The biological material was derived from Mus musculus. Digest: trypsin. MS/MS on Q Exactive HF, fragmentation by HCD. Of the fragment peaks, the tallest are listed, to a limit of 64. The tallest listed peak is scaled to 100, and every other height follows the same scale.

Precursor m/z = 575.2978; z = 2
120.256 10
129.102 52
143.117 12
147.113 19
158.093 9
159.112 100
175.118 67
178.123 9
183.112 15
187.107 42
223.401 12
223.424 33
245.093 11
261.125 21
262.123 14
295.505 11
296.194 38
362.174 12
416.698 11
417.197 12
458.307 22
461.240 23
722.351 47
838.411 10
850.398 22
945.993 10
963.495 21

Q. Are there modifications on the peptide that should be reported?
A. Yes, it has carbamidomethylation on C6.

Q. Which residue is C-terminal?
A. R = arginine.

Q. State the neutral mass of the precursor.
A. Mass (neutral) 1148.581 Da, computed as (m/z − 1.00728) × 2.

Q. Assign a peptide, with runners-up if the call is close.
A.
- SVLQHC(cam)HLR: 0.98

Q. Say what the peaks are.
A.
y1: 175.118
y5: 722.351
y6: 850.398
y7: 963.495
b2: 187.107
y1-NH3: 158.093
y6-NH3^2: 417.197
a2: 159.112

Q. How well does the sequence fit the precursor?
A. Calculated m/z: 575.3009; error: -5.4 ppm.

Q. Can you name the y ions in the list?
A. y1, y5, y6 and y7.

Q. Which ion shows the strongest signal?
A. m/z 159.112: a2, the first 2 residues (SV), charge 1+, minus CO.